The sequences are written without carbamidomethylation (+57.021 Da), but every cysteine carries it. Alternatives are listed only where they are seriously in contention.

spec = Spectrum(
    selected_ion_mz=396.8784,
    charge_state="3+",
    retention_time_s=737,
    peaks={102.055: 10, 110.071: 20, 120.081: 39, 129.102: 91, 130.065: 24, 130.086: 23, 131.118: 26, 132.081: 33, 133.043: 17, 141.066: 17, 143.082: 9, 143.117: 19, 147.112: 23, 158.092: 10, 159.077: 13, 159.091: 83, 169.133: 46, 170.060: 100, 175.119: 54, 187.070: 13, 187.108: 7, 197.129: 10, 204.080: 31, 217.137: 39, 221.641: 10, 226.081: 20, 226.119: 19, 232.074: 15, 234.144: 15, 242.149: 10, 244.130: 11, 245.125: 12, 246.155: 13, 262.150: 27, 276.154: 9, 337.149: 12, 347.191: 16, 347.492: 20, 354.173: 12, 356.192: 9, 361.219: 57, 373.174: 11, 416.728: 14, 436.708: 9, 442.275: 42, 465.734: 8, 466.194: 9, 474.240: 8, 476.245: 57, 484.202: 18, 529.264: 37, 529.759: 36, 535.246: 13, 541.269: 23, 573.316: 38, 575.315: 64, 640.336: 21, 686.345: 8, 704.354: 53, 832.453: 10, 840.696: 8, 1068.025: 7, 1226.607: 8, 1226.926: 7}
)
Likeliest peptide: IQDKEVDVSR
Confidence in the match: 0.99
Chemical formula: C49H85N15O19
Error: -1.0 ppm
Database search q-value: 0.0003
From protein: Inter-alpha-trypsin inhibitor heavy chain H3 isoform X1 (LOC106565161, A0A1S3L906)
Location: 862-871
Organism: Salmo salar
Order taken from the database: I1-Q2
Fragment ions:
mz,ion
102.06,Imm-E
158.09,y1-NH3
175.12,y1
242.15,b2
245.13,y2-NH3
262.15,y2
361.22,y3
416.73,y7^2
465.73,y8-NH3^2
474.24,y8^2
476.25,y4
529.26,y9-H2O^2
529.76,y9-NH3^2
575.32,y5
686.35,y6-H2O
704.35,y6
832.45,y7

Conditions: The sample was obtained from Salmo salar. Serum diluted in Tris/SDS buffer, reduced with DTT, FASP clean-up, iodoacetamide alkylation, trypsin digestion, C18 StageTip desalting; 60 min C18 nanoLC gradient, Q Exactive data-dependent top-12 HCD, label-free. Sample details: material: blood serum. Digestion of the proteins employed trypsin. For these measurements the instrument was Q Exactive and fragmentation was done by HCD.